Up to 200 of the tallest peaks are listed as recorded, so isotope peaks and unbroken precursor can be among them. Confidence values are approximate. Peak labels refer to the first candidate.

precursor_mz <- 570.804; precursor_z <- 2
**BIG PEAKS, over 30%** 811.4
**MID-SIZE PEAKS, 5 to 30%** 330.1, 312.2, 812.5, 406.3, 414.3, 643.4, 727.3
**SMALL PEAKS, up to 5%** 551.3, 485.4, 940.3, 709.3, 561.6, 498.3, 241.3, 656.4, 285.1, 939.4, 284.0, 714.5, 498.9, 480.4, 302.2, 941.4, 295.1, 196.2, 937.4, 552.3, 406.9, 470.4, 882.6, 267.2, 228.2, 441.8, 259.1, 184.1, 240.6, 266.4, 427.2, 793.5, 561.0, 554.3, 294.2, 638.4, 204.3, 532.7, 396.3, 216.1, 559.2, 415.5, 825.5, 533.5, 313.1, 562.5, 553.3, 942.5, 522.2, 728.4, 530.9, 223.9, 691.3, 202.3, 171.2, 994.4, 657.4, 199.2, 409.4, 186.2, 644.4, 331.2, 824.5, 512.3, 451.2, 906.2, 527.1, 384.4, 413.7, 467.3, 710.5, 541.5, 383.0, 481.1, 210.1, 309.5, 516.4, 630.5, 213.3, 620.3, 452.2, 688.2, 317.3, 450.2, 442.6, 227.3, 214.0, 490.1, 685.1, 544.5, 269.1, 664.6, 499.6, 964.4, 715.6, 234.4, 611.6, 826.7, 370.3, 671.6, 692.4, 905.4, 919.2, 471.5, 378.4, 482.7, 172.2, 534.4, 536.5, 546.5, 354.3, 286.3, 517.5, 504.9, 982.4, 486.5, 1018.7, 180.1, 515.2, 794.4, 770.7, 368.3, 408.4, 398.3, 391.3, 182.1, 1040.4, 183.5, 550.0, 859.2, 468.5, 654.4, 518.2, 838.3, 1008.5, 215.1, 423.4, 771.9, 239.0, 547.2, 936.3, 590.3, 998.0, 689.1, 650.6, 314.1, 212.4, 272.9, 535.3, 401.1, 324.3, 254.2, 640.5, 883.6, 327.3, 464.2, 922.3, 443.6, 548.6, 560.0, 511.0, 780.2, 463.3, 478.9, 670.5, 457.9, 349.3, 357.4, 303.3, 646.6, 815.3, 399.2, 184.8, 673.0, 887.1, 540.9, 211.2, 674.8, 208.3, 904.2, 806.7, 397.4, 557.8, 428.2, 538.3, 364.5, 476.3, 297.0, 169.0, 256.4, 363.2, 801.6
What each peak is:
y9	811.4
b5	330.1
b5-H2O	312.2
y9 isotope	812.5
y9 2+	406.3
y4	414.3
y7	643.4
b10	727.3
b8-H2O	551.3
y5	485.4
b10-H2O	709.3
b7	498.3
b9	656.4
y11	939.4
y8	714.5
y12 2+	498.9
b7-H2O	480.4
a5	302.2
b8-H2O isotope	552.3
b10 isotope	728.4
b9 isotope	657.4
y7 isotope	644.4
b10-H2O isotope	710.5
y8 isotope	715.6
y5 isotope	486.5
Possible identities:
* SGGGAPAASAPLGK, 99%
Chemical formula: C48H81N15O17
Calculated monoisotopic mass: 1139.5935 Da
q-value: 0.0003
Order not fixed by the main ion series: S1-G2, G4-A5, A8-S9, P11-K14

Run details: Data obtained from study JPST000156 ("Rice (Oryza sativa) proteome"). The sample derives from Oryza sativa. Shotgun proteogenomics of undifferentiated cultured rice cells to build a proteome database that maps peptides to the rice genome and finds novel gene features. Tryptic digests were analysed unfractionated or after strong cation exchange or isoelectric focusing fractionation. Digestion: trypsin. The instrument was LTQ Orbitrap. Fragment masses are of low resolution, good to about 0.5 m/z.